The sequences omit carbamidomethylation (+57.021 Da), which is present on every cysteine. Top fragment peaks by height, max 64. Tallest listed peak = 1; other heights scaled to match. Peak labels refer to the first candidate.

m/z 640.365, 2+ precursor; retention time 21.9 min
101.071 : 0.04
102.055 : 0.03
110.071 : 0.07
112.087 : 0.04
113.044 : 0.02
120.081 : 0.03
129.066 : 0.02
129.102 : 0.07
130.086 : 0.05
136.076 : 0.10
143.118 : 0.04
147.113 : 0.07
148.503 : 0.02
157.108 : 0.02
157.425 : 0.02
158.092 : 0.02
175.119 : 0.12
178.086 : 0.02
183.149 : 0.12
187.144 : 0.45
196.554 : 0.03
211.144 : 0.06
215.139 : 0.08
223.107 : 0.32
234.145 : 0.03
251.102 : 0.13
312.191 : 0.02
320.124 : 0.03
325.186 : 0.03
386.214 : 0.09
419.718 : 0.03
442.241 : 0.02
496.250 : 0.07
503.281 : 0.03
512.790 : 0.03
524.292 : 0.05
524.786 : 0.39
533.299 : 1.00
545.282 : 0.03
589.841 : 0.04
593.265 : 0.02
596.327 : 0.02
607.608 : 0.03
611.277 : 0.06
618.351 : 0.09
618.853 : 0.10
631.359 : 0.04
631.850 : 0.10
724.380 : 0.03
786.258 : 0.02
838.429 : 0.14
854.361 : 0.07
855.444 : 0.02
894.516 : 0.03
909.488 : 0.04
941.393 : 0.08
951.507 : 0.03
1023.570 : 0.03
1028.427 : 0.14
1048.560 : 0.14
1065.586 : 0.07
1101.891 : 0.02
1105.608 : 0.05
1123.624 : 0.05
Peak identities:
- 175.119: y1 +R
- 386.214: y3 +PN
- 1065.586: y9
- 533.299: y9^2+
- 589.841: y10^2+ +I
- 215.139: b2 +TI
- 312.191: b3 +P
- 894.516: b8
- 1105.608: b10 +PN
- 157.108: y1-H2O
- 158.092: y1-NH3
- 596.327: y5-NH3
- 724.380: y6-NH3
- 838.429: y7-NH3
- 419.718: y7-NH3^2+
- 951.507: y8-NH3
- 1048.560: y9-NH3
- 524.786: y9-NH3^2+
- 187.144: a2
- 631.359: p-H2O^2+
- 631.850: p-NH3^2+
- 183.149: IP-CO internal
- 211.144: IP internal
- 325.186: PIN internal
- 101.071: imm(Q)
- 112.087: imm(R-NH3)
Proposed peptide: TIPINQARPNR
Confidence: 99%
Mods: none
Molecular formula: C54H94N20O16
Explained intensity: 60%
Backbone bonds with an ion: 5 of 10
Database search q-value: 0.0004
Precursor neutral mass: 1278.715 Da
Order not shown by the fragments: I4-R8, P9-N10
Apparently also in the isolation window: SYSSGGEDGYTR, 2+, precursor 639.77. Ions: b2 251.102, y4 496.250, y5 611.277, y8 854.361, y9 941.393, y10 1028.427

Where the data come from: Source organism: Sparus aurata. Sample details: material: liver; trial: overcrowding; time: 54 days. The proteins were cleaved with trypsin. The mass spectrometer used for acquisition was Q Exactive.